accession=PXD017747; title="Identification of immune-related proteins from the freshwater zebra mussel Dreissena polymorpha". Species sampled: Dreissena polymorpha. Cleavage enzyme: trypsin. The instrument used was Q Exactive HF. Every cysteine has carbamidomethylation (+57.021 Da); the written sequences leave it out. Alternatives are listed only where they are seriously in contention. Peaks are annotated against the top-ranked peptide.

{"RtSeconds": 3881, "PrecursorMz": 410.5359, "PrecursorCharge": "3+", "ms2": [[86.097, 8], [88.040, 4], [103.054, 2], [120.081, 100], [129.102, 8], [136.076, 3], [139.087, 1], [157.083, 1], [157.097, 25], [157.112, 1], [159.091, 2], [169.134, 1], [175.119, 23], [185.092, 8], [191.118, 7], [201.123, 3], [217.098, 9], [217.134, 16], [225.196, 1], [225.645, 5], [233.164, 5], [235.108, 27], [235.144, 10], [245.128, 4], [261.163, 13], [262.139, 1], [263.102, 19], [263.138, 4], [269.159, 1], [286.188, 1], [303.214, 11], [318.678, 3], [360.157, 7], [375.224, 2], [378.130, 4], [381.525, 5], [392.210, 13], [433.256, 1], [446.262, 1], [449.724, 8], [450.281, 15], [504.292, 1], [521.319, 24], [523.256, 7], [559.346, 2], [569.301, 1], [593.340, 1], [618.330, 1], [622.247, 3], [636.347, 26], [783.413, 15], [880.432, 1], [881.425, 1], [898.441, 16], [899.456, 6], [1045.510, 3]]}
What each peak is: {"immonium D": 88.04, "immonium F": 120.08, "a2": 157.10, "y1": 175.12, "b2": 185.09, "y3-NH3^2": 217.13, "y3^2": 225.65, "internal FD-CO": 235.11, "internal PF": 245.13, "y4^2": 261.16, "internal FD": 263.10, "y2-NH3": 286.19, "y2": 303.21, "y5^2": 318.68, "internal PFD": 360.16, "internal DFD": 378.13, "y9^3": 381.53, "y6^2": 392.21, "y3-NH3": 433.26, "y7^2": 449.72, "y3": 450.28, "y4-NH3": 504.29, "y4": 521.32, "y8^2": 523.26, "y5-H2O": 618.33, "internal PFDFD": 622.25, "y5": 636.35, "y6": 783.41, "y7-H2O": 880.43, "y7": 898.44, "y8": 1045.51}
Sequence: SPFDFDAFKR - 99%
PTMs: none
Chemical formula: C58H80N14O16
Precursor error: -1.5 ppm
Matched intensity: 83%
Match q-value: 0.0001
From protein: Elongation factor-1 gamma (DPMN_094530, A0A9D4L4W7)
Stretches of unproven order: none